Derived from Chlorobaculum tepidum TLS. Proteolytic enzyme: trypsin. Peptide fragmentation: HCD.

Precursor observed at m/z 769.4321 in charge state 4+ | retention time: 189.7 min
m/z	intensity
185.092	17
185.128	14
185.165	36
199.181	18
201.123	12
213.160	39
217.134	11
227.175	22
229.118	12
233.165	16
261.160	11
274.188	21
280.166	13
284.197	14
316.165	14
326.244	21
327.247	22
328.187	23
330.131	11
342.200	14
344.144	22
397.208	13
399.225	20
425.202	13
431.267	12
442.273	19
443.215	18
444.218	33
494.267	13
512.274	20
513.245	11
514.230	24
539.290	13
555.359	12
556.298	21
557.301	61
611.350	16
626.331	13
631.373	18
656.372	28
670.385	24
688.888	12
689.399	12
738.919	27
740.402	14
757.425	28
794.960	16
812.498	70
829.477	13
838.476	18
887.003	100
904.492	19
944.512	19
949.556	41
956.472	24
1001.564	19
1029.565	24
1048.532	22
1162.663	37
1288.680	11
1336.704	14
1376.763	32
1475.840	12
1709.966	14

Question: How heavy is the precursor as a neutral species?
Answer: 3073.699 Da, where the mass equals 4 times (m/z − 1.00728).

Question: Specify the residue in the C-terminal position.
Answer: Arginine, symbol R.

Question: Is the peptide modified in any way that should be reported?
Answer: No, there is none to report.

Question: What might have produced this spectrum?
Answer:
- QSPFALLFLGLDPSLVDVNVHPAKLEVR	confident, 99%

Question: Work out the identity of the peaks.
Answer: 274.188 [y2+]; 812.498 [y7+]; 949.556 [y8+]; 1162.663 [y10+]; 631.373 [y11++]; 1376.763 [y12+]; 688.888 [y12++]; 1475.840 [y13+]; 794.960 [y14++]; 838.476 [y15++]; 887.003 [y16++]; 944.512 [y17++]; 1029.565 [y19++]; 757.425 [b7+]; 904.492 [b8+]; 829.477 [y15-H2O++]; 513.245 [b5-H2O+]; 514.230 [b5-NH3+]; 626.331 [b6-H2O+]; 740.402 [b7-NH3+]; 284.197 [internal LGL]; 316.165 [internal PFA]; 328.187 [internal LVD]; 342.200 [internal LEV]; 399.225 [internal LGLD]; 431.267 [internal LFLG]; 512.274 [internal PSLVD]; 689.399 [internal PFALLF]

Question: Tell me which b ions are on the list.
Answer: b7 and b8.

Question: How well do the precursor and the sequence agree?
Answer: Expected m/z 769.4314; deviation +0.9 ppm.